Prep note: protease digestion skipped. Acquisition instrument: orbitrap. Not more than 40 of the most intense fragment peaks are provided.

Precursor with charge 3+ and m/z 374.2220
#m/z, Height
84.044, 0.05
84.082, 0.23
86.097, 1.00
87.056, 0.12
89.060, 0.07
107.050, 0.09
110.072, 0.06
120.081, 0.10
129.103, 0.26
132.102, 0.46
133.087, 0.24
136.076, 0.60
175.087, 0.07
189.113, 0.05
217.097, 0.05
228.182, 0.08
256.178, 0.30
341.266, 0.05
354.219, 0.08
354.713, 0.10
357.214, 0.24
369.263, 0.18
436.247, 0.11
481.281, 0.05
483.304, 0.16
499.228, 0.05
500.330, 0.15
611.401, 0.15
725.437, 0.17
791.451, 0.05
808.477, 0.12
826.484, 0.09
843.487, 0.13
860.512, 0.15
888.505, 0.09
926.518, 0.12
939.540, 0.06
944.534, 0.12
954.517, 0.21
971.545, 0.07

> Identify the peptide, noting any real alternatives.
RVLNKNYTL - confident

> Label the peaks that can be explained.
86.097 imm(L/I) | 136.076 imm(Y) | 132.102 y1 | 256.178 b2 | 84.082 imm(K-NH3) | 369.263 b3 | 725.437 b6 | 483.304 b4 | 860.512 a7 | 611.401 b5 | 87.056 imm(N) | 436.247 b7-NH3++ | 354.713 b6-NH3++ | 888.505 b7 | 228.182 a2 | 354.219 b6-H2O++ | 971.545 b8-H2O | 341.266 a3

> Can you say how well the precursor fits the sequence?
The calculated m/z equals 374.2206; accordingly, the error equals +3.7 ppm.

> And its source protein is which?
Protein FAM91A1 (FAM91A1, Q658Y4), residues 492 to 500 (not unique: other genes encoding it, 1).